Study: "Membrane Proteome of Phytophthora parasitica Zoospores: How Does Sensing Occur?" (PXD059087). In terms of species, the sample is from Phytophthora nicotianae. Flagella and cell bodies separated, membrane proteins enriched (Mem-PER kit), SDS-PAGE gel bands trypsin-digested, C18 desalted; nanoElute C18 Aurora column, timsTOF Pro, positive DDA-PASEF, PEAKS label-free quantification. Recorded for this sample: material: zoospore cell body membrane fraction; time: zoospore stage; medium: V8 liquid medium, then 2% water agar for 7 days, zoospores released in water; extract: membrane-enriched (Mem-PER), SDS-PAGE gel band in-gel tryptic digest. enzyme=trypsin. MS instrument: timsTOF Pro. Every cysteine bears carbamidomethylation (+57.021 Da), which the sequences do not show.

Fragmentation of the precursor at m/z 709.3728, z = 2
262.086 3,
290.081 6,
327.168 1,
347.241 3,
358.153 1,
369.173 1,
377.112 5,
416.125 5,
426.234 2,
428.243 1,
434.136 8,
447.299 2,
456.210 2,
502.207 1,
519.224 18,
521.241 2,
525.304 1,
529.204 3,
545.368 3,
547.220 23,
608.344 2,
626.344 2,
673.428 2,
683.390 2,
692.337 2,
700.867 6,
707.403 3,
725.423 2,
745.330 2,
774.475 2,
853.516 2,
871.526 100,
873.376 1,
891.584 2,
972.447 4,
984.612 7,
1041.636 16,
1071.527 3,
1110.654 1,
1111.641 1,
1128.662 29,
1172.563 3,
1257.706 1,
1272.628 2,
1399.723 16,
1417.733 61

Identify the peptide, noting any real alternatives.
CQ(deam)SGLPTQVVTVK
Conf.: 0.99
Runners-up: none found

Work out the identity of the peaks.
y5 (545.368) | y6 (673.428) | y7 (774.475) | y8 (871.526) | y9 (984.612) | y10 (1041.636) | y11 (1128.662) | y12 (1257.706) | b2 (290.081) | b3 (377.112) | b4 (434.136) | b5 (547.220) | b7 (745.330) | b8 (873.376) | b9 (972.447) | b10 (1071.527) | b11 (1172.563) | y8-H2O (853.516) | y11-H2O (1110.654) | y11-NH3 (1111.641) | b4-H2O (416.125) | b5-H2O (529.204) | a2 (262.086) | a5 (519.224) | p-NH3++ (700.867) | p (1417.733) | internal-PTQ (327.168) | internal-PTQV (426.234) | internal-PTQVV (525.304)